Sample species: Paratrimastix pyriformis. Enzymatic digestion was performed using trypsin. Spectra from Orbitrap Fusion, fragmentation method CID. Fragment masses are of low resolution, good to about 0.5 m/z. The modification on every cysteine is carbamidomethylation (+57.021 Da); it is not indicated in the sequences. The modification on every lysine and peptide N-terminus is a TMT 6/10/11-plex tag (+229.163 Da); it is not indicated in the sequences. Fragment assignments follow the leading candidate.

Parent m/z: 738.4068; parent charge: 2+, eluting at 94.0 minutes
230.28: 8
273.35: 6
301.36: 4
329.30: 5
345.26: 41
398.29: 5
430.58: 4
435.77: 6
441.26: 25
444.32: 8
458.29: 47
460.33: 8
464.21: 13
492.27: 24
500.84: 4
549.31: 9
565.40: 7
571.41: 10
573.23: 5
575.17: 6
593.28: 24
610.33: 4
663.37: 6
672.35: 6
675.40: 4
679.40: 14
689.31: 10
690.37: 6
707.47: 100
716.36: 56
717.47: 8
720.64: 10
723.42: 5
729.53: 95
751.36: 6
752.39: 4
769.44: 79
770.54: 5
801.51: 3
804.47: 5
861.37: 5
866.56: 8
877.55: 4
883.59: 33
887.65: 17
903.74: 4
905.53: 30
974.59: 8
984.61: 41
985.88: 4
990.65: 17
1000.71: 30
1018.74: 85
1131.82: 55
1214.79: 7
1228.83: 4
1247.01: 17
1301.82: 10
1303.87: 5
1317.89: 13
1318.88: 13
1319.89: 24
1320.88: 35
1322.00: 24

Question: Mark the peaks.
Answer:
| m/z | ion |
|---|---|
| 345.26 | b1 |
| 441.26 | y4-NH3 |
| 458.29 | y4 |
| 464.21 | a2 |
| 492.27 | b2 |
| 565.40 | a3 |
| 571.41 | y5 |
| 575.17 | b3-H2O |
| 593.28 | b3 |
| 672.35 | y6 |
| 679.40 | a4 |
| 689.31 | b4-H2O |
| 707.47 | b4 |
| 729.53 | parent-H2O^2 |
| 751.36 | y7-H2O |
| 752.39 | y7-H2O isotope |
| 769.44 | y7 |
| 770.54 | y7 isotope |
| 804.47 | b5 |
| 866.56 | y8-NH3 |
| 877.55 | a6 |
| 883.59 | y8 |
| 887.65 | b6-H2O |
| 905.53 | b6 |
| 984.61 | y9 |
| 990.65 | a7 |
| 1000.71 | b7-H2O |
| 1018.74 | b7 |
| 1131.82 | y10 |
| 1214.79 | b9 |
| 1301.82 | b10 |

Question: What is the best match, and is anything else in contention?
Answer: DFTNPTLPVSR
Confidence: 99%

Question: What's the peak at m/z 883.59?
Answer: At m/z 883.59 the ion is y8, which denotes the last 8 residues (NPTLPVSR), charge 1+.